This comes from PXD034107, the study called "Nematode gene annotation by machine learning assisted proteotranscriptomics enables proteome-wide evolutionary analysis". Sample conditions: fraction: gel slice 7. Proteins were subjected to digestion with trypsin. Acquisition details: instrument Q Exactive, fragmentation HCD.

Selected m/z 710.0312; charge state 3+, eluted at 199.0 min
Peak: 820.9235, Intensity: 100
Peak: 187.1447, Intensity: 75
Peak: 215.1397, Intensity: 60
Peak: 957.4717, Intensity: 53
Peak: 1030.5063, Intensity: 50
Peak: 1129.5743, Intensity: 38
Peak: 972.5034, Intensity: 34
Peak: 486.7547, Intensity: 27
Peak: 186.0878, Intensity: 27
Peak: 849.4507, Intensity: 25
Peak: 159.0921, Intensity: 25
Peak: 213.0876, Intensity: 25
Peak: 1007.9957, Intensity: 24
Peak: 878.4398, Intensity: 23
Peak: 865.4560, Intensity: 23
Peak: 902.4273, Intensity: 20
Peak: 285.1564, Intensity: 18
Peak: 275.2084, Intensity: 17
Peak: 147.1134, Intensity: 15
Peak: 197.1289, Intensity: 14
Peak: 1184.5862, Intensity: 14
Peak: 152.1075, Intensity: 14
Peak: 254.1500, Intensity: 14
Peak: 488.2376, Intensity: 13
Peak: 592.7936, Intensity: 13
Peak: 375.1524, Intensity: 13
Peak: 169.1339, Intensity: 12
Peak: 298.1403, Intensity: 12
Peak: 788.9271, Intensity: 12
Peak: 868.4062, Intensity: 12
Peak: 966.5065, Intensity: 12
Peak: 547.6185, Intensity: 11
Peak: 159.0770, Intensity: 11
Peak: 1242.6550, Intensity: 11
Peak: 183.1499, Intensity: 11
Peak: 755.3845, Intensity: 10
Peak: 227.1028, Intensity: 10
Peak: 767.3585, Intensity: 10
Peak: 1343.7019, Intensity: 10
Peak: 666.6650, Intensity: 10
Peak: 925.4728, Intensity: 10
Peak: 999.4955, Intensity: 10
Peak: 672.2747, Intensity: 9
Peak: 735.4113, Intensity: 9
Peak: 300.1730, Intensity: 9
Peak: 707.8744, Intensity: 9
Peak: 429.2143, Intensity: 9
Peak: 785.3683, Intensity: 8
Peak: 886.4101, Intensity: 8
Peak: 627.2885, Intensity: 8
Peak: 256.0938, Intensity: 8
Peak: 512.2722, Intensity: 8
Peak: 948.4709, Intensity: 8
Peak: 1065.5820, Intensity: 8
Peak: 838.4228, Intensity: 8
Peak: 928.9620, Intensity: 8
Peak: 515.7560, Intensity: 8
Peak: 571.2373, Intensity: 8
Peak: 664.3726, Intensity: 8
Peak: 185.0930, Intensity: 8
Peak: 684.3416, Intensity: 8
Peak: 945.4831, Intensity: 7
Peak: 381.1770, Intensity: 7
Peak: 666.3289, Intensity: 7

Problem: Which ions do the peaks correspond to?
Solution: 820.9235 -> y15^2, 187.1447 -> a2, 215.1397 -> b2, 957.4717 -> y18^2, 1030.5063 -> y9, 1129.5743 -> y10, 213.0876 -> internal-DP, 1007.9957 -> y19^2, 878.4398 -> y16^2, 275.2084 -> y2, 147.1134 -> y1, 197.1289 -> b2-18, 254.1500 -> b3-18, 488.2376 -> b5, 375.1524 -> internal-TGTD, 298.1403 -> internal-PEA, 788.9271 -> y15-64^2, 868.4062 -> b9-18, 966.5065 -> y9-64, 159.0770 -> internal-TG, 1242.6550 -> y11, 755.3845 -> y6, 227.1028 -> internal-PE, 767.3585 -> b8-18, 1343.7019 -> y12, 925.4728 -> y18-64^2, 999.4955 -> b10, 707.8744 -> y13^2, 785.3683 -> b8, 886.4101 -> b9, 512.2722 -> internal-PEATI, 948.4709 -> y18-18^2, 1065.5820 -> y10-64, 928.9620 -> y17^2, 515.7560 -> y9^2, 185.0930 -> internal-DP-28, 684.3416 -> y5, 666.3289 -> y5-18

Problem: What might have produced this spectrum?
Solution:
  LTGTDPEATIVGAFAM(ox)FDKK - almost certain

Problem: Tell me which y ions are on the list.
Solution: y1, y2, y5, y6, y9, y10, y11, y12, y13, y15, y16, y17, y18 and y19.

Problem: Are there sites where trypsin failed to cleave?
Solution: Number missed: 1, directly after K19.

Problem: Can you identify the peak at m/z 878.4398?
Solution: Assignment for m/z 878.4398: y16^2, i.e. the last 16 residues (DPEATIVGAFAMFDKK), charge 2+.